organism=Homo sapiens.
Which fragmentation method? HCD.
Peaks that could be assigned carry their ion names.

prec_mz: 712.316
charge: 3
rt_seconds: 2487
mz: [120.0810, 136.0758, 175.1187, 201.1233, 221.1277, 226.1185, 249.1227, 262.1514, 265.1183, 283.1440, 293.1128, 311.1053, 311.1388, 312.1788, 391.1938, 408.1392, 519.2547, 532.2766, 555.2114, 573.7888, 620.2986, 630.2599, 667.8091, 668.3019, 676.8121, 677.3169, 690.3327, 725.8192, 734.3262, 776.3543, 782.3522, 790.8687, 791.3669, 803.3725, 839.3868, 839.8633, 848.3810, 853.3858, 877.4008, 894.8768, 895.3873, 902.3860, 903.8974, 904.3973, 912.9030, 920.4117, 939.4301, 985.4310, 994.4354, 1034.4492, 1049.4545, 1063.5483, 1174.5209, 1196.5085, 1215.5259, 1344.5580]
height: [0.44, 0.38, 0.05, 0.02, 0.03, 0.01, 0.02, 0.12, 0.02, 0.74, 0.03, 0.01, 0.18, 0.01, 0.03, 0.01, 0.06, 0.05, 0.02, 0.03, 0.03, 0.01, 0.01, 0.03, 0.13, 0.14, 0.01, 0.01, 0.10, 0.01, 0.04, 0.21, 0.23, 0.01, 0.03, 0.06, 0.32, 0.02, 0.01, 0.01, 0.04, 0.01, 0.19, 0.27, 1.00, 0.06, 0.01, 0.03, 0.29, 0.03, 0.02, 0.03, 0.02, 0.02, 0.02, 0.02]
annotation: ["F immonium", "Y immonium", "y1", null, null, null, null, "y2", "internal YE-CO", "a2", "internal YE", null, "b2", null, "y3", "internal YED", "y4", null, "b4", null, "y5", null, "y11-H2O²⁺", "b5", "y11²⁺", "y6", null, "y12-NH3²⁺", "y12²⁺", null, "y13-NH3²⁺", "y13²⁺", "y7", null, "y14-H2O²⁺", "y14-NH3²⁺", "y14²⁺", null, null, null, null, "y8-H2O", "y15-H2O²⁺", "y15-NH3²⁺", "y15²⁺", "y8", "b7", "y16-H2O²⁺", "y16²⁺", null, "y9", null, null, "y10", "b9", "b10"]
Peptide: FYEDLDRFEENGTQESR - 0.99
Elemental formula: C91H131N25O35
Intensity explained: 93%
Bonds covered: 16 of 16
Protein match: Guanylate cyclase soluble subunit beta-1 (GUCY1B1, Q02153)
Protein positions: 191-207
Protein's organism: Homo sapiens
Precursor neutral mass: 2133.926 Da
Order not shown by the fragments: none